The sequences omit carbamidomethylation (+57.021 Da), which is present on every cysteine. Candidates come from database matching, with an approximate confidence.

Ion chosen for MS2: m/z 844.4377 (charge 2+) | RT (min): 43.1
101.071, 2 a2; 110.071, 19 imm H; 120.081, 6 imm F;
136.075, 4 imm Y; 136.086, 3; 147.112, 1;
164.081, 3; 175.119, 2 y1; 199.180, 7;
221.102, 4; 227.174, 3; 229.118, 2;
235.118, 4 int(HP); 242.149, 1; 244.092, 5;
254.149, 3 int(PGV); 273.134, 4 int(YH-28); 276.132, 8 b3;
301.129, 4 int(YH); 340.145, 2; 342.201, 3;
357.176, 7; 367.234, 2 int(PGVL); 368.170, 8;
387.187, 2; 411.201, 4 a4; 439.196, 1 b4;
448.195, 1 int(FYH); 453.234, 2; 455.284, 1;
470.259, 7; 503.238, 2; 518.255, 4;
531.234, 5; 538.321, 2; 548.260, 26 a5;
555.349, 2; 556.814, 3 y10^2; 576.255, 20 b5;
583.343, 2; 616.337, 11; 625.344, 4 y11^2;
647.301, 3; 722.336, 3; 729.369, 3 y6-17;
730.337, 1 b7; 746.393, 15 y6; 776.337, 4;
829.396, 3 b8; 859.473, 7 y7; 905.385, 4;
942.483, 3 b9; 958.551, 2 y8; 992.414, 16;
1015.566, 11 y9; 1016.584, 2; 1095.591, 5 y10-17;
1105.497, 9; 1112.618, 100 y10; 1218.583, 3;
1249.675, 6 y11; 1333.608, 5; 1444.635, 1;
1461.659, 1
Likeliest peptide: AGFYHPGVLPVNNFR
Conf.: very high, 99%
Mods: none; Molecular formula: C80H114N22O19; Precursor error: -1.3 ppm; Intensity explained: 66%; Observed mass: 1686.861 Da; Stretches of unproven order: A1-F3, P10-F14
Looks chimeric with: LLQDLLSEEENQEK, 2+, precursor 844.42. Ions: y1 147.112, b2 227.174, b4 470.259, y4 518.255, b5 583.343, y5 647.301, y6 776.337, y7 905.385, y8 992.414, y9 1105.497, y10 1218.583, y11 1333.608, y12 1461.659

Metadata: Recorded for this sample: run type: standard. Fragmented by HCD. These are synthetic peptides, not a digest.